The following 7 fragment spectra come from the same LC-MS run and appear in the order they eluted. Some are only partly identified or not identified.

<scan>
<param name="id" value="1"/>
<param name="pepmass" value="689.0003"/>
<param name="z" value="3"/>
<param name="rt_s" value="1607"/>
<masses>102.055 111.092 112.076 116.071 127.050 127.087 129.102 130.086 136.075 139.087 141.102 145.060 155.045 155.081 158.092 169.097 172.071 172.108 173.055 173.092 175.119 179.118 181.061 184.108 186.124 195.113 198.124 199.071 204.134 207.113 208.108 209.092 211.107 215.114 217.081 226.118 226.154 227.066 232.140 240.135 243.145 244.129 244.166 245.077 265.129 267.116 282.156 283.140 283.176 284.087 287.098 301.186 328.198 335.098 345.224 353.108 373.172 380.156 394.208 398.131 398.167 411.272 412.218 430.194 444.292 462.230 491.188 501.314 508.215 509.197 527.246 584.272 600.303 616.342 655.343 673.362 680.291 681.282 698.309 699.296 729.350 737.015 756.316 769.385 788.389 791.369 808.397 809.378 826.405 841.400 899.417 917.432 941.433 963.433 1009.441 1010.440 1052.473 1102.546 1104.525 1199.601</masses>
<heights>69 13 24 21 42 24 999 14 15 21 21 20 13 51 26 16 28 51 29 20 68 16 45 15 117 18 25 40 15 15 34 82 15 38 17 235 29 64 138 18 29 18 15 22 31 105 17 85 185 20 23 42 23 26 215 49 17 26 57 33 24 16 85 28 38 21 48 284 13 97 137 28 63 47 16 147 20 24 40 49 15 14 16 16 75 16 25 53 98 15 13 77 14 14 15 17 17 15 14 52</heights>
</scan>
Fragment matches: nothing assigned
Best match: unassigned

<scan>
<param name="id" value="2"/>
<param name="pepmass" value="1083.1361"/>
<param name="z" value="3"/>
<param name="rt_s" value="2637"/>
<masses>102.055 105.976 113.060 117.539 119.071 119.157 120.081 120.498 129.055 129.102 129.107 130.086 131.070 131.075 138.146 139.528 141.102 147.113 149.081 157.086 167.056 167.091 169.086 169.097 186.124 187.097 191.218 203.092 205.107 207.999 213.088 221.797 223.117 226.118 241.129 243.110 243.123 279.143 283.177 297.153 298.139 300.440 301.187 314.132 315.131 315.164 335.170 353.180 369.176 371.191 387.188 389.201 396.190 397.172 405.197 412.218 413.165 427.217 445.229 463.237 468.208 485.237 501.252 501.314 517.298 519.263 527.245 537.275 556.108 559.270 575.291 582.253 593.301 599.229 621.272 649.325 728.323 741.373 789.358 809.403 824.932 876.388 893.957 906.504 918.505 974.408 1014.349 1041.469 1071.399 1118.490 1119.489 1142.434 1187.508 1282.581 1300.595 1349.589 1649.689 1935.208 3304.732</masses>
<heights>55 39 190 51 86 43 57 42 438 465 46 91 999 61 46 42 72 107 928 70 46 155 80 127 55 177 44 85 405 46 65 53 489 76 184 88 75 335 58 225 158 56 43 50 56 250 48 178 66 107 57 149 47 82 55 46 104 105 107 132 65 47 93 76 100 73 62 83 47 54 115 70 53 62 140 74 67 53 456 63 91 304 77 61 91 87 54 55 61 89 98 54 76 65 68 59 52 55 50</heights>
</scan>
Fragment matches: 147.113 -> y1, 405.197 -> y3, 621.272 -> y5, 789.358 -> y7, 876.388 -> y8, 1119.489 -> y10, 1349.589 -> y12, 974.408 -> y18^2+, 315.131 -> b3, 485.237 -> b5, 728.323 -> b7, 1187.508 -> b11, 1300.595 -> b12, 129.102 -> y1-H2O, 130.086 -> y1-NH3, 387.188 -> y3-H2O, 396.190 -> b4-H2O, 397.172 -> b4-NH3, 468.208 -> b5-NH3, 582.253 -> b6-H2O, 1041.469 -> b10-NH3, 1282.581 -> b12-H2O, 102.055 -> E immonium
Best match: QADVADQQTTELPAEN[+0.9840]GETEN[+0.9840]QSPASEEEK
Est. probability: 0.40
Other candidates: QADVADQQTTELPAEN[+0.9840]GETENQSPASEEEK picked at isotope +1, probability 0.15; QADVADQQTTELPAEN[+0.9840]GETENQ[+0.9840]SPASEEEK, probability 0.15; QADVADQQTTELPAENGETEN[+0.9840]QSPASEEEK picked at isotope +1, probability 0.10; another sequence or form, probability 0.20

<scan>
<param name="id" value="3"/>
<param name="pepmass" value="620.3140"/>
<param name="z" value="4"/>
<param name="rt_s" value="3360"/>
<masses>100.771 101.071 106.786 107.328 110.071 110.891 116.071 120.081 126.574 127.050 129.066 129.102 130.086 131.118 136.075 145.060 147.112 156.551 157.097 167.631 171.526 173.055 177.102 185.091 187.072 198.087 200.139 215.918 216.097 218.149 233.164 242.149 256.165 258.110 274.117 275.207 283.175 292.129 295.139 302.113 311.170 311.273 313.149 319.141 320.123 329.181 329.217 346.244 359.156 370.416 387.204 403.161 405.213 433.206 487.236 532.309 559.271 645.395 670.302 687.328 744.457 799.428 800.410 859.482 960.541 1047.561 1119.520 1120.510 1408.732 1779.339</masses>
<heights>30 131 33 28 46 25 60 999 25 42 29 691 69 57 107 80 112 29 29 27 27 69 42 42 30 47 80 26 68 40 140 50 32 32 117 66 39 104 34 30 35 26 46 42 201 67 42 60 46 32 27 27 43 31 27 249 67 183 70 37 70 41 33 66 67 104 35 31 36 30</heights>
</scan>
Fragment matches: 147.112 -> y1, 275.207 -> y2, 346.244 -> y3, 532.309 -> y5, 645.395 -> y6, 744.457 -> y7, 859.482 -> y8, 960.541 -> y9, 1047.561 -> y10, 173.055 -> b2, 320.123 -> b3, 433.206 -> b4, 1119.520 -> b10, 129.102 -> y1-H2O, 130.086 -> y1-NH3, 329.217 -> y3-NH3, 302.113 -> b3-H2O, 145.060 -> a2, 292.129 -> a3, 405.213 -> a4, 157.097 -> PS-CO internal, 185.091 -> PS internal, 187.072 -> GE internal, 198.087 -> QS-H2O internal, 200.139 -> AK internal, 216.097 -> QS internal, 242.149 -> IQ internal, 258.110 -> GEA internal, 295.139 -> PSQ-H2O internal, 311.170 -> IQS-H2O internal, 313.149 -> PSQ internal, 329.181 -> IQS internal, 359.156 -> KDD internal, 101.071 -> Q immonium, 120.081 -> F immonium
Best match: N[+0.9840]GFIQSLKDDPSQSTN[+0.9840]VLGEAKK
Est. probability: 0.98
Residues the ladder does not order: N1-G2, Q5-D10, P11-Q13, G19-E20

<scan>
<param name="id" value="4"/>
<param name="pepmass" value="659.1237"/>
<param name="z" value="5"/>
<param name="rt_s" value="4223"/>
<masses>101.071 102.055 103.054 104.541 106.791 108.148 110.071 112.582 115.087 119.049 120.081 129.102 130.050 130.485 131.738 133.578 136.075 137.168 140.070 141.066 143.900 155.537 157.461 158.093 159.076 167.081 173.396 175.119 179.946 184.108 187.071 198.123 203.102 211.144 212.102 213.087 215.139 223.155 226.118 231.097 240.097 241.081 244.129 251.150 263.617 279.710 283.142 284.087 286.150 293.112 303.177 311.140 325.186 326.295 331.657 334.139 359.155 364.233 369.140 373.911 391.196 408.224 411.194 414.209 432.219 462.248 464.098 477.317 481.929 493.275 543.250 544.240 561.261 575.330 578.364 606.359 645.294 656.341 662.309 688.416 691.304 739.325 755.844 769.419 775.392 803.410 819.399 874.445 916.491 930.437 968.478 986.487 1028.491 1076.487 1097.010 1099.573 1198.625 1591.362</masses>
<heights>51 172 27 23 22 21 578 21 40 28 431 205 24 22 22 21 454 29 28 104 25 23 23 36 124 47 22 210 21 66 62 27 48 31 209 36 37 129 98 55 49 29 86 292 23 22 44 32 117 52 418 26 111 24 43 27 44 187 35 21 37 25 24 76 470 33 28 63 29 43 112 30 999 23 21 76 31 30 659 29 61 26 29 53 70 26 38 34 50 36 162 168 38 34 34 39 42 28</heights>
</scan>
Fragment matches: 175.119 -> y1, 303.177 -> y2, 432.219 -> y3, 561.261 -> y4, 662.309 -> y5, 331.657 -> y5^2+, 775.392 -> y6, 986.487 -> y8, 1099.573 -> y9, 187.071 -> b2, 691.304 -> b6, 819.399 -> b7, 1028.491 -> b17^2+, 1097.010 -> b18^2+, 158.093 -> y1-NH3, 286.150 -> y2-NH3, 414.209 -> y3-H2O, 543.250 -> y4-H2O, 544.240 -> y4-NH3, 968.478 -> y8-H2O, 284.087 -> b3-NH3, 411.194 -> b4-H2O, 930.437 -> b8-H2O, 159.076 -> a2, 184.108 -> PN-CO internal, 203.102 -> TE-CO internal, 211.144 -> LP internal, 212.102 -> PN internal, 213.087 -> TE-H2O internal, 215.139 -> LT internal, 223.155 -> LH-CO internal, 231.097 -> TE internal, 244.129 -> N[+0.9840]K internal, 251.150 -> LH internal, 283.142 -> FY-CO internal, 293.112 -> YE internal, 311.140 -> FY internal, 325.186 -> LPN internal, 334.139 -> N[+0.9840]AF internal, 364.233 -> ILH internal, 391.196 -> KFN[+0.9840] internal, 462.248 -> HLPN internal, 477.317 -> ILHL internal, 493.275 -> EILH internal, 101.071 -> Q immonium, 102.055 -> E immonium, 110.071 -> H immonium, 120.081 -> F immonium, 136.075 -> Y immonium
Best match: ADNKFN[+0.9840]KEQQN[+0.9840]AFYEILHLPNLTEEQR
Est. probability: 0.40
Other candidates: ADN[+0.9840]KFNKEQQN[+0.9840]AFYEILHLPNLTEEQR, probability 0.25; ADNKFN[+0.9840]KEQQ[+0.9840]NAFYEILHLPNLTEEQR, probability 0.15; ADN[+0.9840]KFNKEQQ[+0.9840]NAFYEILHLPNLTEEQR, probability 0.10
Same sequence; the site is what is uncertain.

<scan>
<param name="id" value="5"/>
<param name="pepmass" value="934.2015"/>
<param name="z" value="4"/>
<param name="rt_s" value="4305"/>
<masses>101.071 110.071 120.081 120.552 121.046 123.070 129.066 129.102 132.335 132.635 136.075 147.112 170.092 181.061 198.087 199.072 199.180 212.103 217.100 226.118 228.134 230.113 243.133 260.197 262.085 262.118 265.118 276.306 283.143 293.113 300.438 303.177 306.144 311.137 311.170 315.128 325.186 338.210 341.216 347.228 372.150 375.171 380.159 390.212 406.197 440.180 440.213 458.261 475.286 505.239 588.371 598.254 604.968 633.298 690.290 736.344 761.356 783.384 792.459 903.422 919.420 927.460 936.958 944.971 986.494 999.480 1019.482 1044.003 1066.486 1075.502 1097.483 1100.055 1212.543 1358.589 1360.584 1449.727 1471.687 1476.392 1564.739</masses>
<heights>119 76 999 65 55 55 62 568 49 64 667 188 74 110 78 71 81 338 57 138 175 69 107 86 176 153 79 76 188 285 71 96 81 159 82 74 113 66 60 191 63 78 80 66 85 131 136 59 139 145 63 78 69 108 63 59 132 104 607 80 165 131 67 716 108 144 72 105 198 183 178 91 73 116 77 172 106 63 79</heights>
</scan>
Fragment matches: 147.112 -> y1, 260.197 -> y2, 347.228 -> y3, 475.286 -> y4, 588.371 -> y5, 792.459 -> y7, 1449.727 -> y12, 944.971 -> y16^2+, 1075.502 -> y18^2+, 262.118 -> b2, 390.212 -> b3, 505.239 -> b4, 633.298 -> b5, 761.356 -> b6, 919.420 -> b8, 1066.486 -> b9, 1358.589 -> b11, 1471.687 -> b12, 736.344 -> b12^2+, 129.102 -> y1-H2O, 458.261 -> y4-NH3, 212.103 -> PN internal, 228.134 -> LN internal, 243.133 -> EI internal, 262.085 -> NM[+15.9949] internal, 265.118 -> YE-CO internal, 283.143 -> FY-CO internal, 293.113 -> YE internal, 306.144 -> SAF internal, 311.137 -> FY internal, 325.186 -> PNL internal, 341.216 -> ILN internal, 372.150 -> DQQ internal, 375.171 -> LNM[+15.9949] internal, 406.197 -> YEI internal, 440.180 -> FYE internal, 440.213 -> PNLN[+0.9840] internal, 101.071 -> Q immonium, 120.081 -> F immonium, 136.075 -> Y immonium
Best match: FNKDQQSAFYEILNM[+15.9949]PNLN[+0.9840]EEQRN[+0.9840]GFIQSLK
Est. probability: 0.75
Other candidates: FNKDQQSAFYEILNM[+15.9949]PN[+0.9840]LNEEQRN[+0.9840]GFIQSLK, probability 0.20
Same sequence; the site is what is uncertain.

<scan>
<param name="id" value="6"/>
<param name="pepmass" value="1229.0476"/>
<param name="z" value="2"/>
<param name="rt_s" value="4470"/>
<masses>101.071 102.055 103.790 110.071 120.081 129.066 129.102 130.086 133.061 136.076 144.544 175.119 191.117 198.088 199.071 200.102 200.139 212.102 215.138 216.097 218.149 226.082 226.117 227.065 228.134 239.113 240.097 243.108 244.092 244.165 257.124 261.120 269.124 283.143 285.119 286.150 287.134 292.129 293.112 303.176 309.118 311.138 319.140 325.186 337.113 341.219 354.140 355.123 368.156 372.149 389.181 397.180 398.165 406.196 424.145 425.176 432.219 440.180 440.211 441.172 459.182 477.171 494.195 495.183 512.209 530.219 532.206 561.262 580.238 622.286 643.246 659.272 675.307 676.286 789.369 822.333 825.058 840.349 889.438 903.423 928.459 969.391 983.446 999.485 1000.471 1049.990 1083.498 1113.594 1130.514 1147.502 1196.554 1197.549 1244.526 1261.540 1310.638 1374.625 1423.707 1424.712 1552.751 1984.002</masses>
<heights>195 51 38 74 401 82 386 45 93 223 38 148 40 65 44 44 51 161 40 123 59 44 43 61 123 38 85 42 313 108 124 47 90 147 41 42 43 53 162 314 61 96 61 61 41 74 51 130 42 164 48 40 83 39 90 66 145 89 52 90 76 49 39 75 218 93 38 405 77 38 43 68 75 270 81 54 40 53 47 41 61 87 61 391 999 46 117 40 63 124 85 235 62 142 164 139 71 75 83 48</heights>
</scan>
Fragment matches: 175.119 -> y1, 303.176 -> y2, 432.219 -> y3, 561.262 -> y4, 676.286 -> y5, 789.369 -> y6, 903.423 -> y7, 1000.471 -> y8, 1147.502 -> y9, 1261.540 -> y10, 1374.625 -> y11, 244.092 -> b2, 372.149 -> b3, 459.182 -> b4, 530.219 -> b5, 840.349 -> b7, 969.391 -> b8, 286.150 -> y2-NH3, 983.446 -> y8-NH3, 1083.498 -> y9-CH4SO, 1197.549 -> y10-CH4SO, 1244.526 -> y10-NH3, 1310.638 -> y11-CH4SO, 1423.707 -> y12-CH4SO, 1552.751 -> y13-CH4SO, 226.082 -> b2-H2O, 227.065 -> b2-NH3, 354.140 -> b3-H2O, 355.123 -> b3-NH3, 441.172 -> b4-H2O, 512.209 -> b5-H2O, 659.272 -> b6-H2O, 822.333 -> b7-H2O, 216.097 -> a2, 1196.554 -> precursor-CH4SO^2+, 200.139 -> LN-CO internal, 212.102 -> PN internal, 228.134 -> LN internal, 257.124 -> QQ internal, 269.124 -> QSA-H2O internal, 283.143 -> FY-CO internal, 287.134 -> QSA internal, 293.112 -> YE internal, 311.138 -> FY internal, 325.186 -> PNL internal, 341.219 -> ILN internal, 406.196 -> YEI internal, 440.180 -> FYE internal, 440.211 -> PNLN[+0.9840] internal, 101.071 -> Q immonium, 102.055 -> E immonium, 120.081 -> F immonium, 136.076 -> Y immonium, 1424.712 -> y12-CH4SO isotope
Best match: DQQSAFYEILNM[+15.9949]PNLN[+0.9840]EEQR picked at isotope +1
Est. probability: 0.75
Other candidates: another sequence or form, probability 0.25

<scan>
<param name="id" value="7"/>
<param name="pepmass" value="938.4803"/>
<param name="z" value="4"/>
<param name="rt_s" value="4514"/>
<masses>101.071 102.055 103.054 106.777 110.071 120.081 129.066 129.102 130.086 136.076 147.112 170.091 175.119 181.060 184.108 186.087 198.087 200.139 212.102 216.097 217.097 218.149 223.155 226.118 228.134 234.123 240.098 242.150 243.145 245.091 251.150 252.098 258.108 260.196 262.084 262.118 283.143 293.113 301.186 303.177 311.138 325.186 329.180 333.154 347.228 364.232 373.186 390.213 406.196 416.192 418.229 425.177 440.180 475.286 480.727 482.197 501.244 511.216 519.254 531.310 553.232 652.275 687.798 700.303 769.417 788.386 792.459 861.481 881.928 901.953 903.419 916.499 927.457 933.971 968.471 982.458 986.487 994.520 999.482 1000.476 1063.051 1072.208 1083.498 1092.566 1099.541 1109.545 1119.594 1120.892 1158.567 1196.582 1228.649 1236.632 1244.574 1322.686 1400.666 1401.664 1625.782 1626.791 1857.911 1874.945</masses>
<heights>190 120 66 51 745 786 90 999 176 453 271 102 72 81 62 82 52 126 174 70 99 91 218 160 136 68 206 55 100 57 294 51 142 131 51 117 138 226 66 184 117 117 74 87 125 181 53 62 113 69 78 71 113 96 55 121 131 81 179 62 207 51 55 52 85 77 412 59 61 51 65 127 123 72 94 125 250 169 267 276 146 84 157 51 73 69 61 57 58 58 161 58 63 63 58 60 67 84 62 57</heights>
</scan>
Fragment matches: 147.112 -> y1, 260.196 -> y2, 347.228 -> y3, 475.286 -> y4, 792.459 -> y7, 1874.945 -> y16, 994.520 -> y17^2+, 1063.051 -> y18^2+, 1119.594 -> y19^2+, 1120.892 -> y28^3+, 262.118 -> b2, 390.213 -> b3, 519.254 -> b4, 480.727 -> b8^2+, 1625.782 -> b13, 881.928 -> b14^2+, 129.102 -> y1-H2O, 130.086 -> y1-NH3, 245.091 -> b2-NH3, 373.186 -> b3-NH3, 501.244 -> b4-H2O, 1857.911 -> b15-H2O, 234.123 -> a2, 933.971 -> precursor-NH3^4+, 325.186 -> LPN internal, 329.180 -> NLT internal, 333.154 -> NAF internal, 364.232 -> ILH internal, 406.196 -> YEI internal, 440.180 -> FYE internal, 511.216 -> AFYE internal, 101.071 -> Q immonium, 102.055 -> E immonium, 110.071 -> H immonium, 120.081 -> F immonium, 136.076 -> Y immonium, 1626.791 -> b13 isotope
Best match: FNKEQQNAFYEILHLPNLTEEQ[+0.9840]RNGFIQSLK picked at isotope +1
Est. probability: 0.85
Other candidates: another sequence or form, probability 0.15
Residues the ladder does not order: F1-N2, Q5-A8, F9-I12, P16-N24, G25-I27

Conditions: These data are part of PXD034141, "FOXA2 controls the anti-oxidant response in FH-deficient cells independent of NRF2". Material from Mus musculus was analysed. Experimental condition: strain: Fh1-/- clone 1 cell line; material: cells; genotype: Fh1 knockout; treatment: normal IgG pull-down; time: 48 hours culture; extract: RIME immunoprecipitation, on-bead tryptic digest. Digestion: trypsin. Instrument and fragmentation method: Q Exactive HF, HCD.